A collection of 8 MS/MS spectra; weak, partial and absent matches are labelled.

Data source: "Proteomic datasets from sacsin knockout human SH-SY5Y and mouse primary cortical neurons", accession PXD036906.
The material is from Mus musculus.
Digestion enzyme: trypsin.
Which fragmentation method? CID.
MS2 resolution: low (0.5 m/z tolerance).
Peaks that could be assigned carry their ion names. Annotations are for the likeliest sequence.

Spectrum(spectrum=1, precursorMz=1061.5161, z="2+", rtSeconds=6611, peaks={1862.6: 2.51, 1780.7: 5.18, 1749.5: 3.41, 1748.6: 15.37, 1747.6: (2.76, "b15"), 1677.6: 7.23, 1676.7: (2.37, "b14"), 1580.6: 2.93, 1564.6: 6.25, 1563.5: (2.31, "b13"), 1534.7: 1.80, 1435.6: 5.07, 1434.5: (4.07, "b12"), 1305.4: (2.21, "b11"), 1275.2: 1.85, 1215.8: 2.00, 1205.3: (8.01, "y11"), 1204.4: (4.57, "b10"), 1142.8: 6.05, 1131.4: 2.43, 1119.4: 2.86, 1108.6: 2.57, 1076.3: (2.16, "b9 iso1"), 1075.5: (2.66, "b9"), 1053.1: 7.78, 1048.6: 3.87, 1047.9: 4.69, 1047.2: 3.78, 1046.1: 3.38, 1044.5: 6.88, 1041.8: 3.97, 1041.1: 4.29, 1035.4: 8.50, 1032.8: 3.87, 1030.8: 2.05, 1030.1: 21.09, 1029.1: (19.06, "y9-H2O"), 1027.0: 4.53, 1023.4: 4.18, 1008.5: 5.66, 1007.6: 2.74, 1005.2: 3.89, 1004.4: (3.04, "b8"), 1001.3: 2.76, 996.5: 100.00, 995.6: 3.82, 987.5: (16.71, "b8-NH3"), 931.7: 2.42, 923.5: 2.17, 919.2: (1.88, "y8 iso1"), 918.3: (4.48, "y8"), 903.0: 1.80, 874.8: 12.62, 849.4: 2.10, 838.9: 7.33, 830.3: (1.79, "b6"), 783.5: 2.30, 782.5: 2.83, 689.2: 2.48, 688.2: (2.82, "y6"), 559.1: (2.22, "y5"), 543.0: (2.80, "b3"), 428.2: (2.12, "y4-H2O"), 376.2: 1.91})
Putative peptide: (tmt)-ITVN(deam)GDSSAETEELANEI, 95%
Error: +0.6 ppm | Bonds covered: 11 of 17 | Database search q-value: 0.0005 | Protein match: N-alpha-acetyltransferase 15, NatA auxiliary subunit (Naa15, Q80UM3) | Species: Mus musculus | Order taken from the database: I1-V3, N4-D6, N16-I18

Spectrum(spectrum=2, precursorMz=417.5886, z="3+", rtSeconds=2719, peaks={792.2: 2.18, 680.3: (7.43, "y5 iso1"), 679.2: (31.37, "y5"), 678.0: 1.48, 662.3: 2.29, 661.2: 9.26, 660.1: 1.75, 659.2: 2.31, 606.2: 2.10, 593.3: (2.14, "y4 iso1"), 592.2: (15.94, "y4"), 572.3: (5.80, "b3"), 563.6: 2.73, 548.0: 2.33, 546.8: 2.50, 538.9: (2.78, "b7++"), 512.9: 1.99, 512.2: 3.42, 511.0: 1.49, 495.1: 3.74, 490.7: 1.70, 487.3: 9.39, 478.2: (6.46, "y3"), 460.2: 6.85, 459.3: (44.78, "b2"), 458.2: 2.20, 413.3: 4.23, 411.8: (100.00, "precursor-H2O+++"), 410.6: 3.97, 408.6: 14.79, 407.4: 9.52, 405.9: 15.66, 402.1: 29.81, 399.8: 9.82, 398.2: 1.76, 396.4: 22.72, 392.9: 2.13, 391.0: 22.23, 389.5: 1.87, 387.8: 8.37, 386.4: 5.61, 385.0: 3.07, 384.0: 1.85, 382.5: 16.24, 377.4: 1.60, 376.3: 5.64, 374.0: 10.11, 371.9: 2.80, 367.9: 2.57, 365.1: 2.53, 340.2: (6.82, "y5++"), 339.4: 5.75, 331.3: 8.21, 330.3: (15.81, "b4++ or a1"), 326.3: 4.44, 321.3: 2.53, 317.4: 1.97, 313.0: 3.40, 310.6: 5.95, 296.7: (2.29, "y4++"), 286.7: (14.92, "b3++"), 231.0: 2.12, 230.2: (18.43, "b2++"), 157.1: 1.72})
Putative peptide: K(tmt)TLSNFRR, 55%; alternatively (tmt)-TQLSSQK(tmt) isolated at M+1, 10%

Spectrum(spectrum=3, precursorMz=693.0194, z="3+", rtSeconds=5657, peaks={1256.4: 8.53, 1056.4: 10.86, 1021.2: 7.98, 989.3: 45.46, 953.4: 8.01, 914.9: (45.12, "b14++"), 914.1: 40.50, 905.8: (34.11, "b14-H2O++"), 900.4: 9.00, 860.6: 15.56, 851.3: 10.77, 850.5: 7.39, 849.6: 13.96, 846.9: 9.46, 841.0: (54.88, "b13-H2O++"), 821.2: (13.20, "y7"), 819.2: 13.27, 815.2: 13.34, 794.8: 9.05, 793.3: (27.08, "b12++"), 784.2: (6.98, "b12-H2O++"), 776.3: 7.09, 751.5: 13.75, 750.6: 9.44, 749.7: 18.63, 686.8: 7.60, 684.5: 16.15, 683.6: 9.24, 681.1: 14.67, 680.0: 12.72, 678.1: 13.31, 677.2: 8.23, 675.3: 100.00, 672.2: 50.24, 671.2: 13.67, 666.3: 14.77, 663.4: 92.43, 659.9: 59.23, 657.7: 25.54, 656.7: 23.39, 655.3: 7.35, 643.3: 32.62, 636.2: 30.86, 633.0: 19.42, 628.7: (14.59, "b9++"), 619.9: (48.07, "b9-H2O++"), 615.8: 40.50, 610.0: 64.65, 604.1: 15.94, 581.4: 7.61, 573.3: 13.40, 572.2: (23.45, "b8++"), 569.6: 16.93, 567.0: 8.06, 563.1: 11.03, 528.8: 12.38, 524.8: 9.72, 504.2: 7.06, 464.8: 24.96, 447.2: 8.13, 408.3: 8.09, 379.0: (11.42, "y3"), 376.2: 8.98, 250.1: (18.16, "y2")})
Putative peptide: (tmt)-ETLNQLQSLQNSLEC(cam)A, 90%
Error: +0.2 ppm | Bonds covered: 5 of 15 | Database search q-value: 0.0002 | Protein match: N-terminal EF-hand calcium-binding protein 1 (Necab1, Q8BG18) | Species: Mus musculus | Order taken from the database: E1-S8, Q10-S12, C15-A16

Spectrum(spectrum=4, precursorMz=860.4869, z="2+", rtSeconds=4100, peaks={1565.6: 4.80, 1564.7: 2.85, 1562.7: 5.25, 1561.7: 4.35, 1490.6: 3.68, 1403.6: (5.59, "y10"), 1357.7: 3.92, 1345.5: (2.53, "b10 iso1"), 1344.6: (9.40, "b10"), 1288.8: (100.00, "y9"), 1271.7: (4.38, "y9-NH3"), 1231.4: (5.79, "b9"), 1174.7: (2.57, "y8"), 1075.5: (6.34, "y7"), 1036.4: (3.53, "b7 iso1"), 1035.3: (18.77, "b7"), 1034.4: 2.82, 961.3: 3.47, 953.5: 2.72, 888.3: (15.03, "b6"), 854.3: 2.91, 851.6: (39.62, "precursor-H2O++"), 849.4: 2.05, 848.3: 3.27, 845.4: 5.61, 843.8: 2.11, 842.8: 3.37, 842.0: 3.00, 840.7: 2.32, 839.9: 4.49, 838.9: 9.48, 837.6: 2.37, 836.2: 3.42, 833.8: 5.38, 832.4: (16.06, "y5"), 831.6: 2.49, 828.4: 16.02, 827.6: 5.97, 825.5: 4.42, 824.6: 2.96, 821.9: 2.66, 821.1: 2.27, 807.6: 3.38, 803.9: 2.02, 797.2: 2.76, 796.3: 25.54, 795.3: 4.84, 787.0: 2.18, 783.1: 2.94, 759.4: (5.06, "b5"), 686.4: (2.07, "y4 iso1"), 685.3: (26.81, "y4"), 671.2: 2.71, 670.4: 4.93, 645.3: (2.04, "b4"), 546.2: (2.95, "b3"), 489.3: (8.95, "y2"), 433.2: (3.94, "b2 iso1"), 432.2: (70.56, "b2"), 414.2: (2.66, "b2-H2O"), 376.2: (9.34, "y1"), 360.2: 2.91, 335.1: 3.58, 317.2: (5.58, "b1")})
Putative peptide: (tmt)-SN(deam)NVNEFPVLK(tmt), 85%; alternatively (tmt)-SNN(deam)VNEFPVLK(tmt), 15%
Error: -0.9 ppm | Bonds covered: 9 of 10 | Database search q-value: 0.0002 | Protein match: Exportin-2 (Cse1l, Q9ERK4) | Species: Mus musculus | Order taken from the database: P8-V9

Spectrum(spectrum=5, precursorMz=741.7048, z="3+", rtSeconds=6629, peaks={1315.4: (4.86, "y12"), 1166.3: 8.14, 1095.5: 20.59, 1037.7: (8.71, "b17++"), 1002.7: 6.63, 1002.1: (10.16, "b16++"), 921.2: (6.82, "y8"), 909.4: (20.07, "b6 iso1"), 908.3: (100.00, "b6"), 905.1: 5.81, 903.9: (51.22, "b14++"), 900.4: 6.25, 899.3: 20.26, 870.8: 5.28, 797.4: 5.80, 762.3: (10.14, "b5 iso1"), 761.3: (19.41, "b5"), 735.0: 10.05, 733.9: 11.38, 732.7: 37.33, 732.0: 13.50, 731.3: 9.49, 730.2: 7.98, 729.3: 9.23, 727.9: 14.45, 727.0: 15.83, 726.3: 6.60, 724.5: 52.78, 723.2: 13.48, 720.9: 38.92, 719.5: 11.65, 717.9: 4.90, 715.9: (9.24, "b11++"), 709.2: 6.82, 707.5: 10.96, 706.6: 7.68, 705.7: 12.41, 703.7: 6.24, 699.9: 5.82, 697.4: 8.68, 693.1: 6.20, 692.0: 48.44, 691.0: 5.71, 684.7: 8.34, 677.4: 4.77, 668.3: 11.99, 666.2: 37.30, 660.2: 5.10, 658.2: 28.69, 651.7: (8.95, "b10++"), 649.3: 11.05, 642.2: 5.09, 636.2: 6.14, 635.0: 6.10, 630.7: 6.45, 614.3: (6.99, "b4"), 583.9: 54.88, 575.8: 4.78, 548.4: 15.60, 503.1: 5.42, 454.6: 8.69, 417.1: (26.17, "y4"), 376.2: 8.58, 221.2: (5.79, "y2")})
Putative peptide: (tmt)-AVDVFFPPEAQNDFPVAM, 90%
Error: +0.2 ppm | Bonds covered: 8 of 17 | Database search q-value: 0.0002 | Order taken from the database: A1-V4, P7-A10, N12-F14, P15-V16

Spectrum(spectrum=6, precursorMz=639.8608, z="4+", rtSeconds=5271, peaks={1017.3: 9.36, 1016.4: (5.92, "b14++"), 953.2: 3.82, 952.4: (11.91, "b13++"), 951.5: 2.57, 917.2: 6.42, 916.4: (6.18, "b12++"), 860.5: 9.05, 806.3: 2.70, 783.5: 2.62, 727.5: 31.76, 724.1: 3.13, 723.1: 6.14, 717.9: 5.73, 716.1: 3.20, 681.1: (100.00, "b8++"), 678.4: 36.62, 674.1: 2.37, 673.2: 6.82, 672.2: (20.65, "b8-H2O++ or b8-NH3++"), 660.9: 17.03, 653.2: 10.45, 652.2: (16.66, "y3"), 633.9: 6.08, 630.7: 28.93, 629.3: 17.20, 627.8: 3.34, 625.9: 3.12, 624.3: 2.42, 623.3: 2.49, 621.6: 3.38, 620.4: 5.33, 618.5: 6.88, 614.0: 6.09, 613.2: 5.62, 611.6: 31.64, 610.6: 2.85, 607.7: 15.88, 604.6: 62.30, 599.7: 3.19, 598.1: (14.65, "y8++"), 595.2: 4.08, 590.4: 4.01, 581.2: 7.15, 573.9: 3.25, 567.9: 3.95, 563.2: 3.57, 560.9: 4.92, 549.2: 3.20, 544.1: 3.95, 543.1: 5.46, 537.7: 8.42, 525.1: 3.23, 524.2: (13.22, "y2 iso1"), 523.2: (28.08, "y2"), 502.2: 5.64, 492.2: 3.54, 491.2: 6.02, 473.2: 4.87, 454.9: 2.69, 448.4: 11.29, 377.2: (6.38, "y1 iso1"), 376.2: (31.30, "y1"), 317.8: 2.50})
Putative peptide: (tmt)-QLTSQDTK(tmt)PTC(cam)LAEFK(tmt) isolated at M+2, 75%

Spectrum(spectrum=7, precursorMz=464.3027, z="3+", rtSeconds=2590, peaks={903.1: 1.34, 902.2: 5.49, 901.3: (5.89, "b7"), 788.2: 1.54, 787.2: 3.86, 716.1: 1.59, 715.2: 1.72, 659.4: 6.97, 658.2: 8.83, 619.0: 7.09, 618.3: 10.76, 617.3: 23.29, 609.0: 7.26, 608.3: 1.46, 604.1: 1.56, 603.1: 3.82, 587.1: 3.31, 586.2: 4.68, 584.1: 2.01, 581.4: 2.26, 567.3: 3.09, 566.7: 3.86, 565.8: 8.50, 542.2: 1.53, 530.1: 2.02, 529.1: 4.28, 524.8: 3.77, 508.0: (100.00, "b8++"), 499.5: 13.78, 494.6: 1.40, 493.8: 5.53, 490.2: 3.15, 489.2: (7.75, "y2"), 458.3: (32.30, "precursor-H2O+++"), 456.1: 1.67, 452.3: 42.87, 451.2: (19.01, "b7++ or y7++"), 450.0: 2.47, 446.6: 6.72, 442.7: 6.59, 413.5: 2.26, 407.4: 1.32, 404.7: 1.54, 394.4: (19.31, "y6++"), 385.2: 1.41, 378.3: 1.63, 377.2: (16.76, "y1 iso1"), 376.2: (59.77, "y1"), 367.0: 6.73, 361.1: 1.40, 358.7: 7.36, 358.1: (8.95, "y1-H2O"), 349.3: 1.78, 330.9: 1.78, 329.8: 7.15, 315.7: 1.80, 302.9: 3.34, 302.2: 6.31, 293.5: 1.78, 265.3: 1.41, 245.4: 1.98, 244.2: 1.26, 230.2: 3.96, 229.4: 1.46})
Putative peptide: (tmt)-IM(ox)LGAGLIK(tmt) isolated at M+1, 70%; alternatively (tmt)-FLQQRLK(tmt), 10%

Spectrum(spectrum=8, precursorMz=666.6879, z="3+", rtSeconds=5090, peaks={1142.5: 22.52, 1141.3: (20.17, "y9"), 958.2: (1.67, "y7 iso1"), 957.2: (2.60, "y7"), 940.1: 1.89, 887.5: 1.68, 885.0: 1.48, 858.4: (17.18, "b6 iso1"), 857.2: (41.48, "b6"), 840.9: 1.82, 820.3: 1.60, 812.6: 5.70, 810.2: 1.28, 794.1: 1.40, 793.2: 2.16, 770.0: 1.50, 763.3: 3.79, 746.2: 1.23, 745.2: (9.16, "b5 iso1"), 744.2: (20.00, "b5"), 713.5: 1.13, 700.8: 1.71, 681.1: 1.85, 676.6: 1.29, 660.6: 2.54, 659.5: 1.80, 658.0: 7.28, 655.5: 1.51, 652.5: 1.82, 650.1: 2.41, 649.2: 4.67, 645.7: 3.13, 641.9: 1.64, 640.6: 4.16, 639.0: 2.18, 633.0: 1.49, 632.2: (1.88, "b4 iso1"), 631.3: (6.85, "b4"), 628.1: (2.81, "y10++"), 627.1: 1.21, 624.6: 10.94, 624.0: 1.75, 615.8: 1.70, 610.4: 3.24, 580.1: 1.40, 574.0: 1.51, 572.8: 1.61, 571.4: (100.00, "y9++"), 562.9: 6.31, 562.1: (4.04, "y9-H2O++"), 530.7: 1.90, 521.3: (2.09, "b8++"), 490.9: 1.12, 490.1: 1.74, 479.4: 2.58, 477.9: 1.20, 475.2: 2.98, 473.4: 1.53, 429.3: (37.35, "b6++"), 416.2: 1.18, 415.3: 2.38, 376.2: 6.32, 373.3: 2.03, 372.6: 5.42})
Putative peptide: (tmt)-E(cam)SAGLIPSPELQEWR, 75%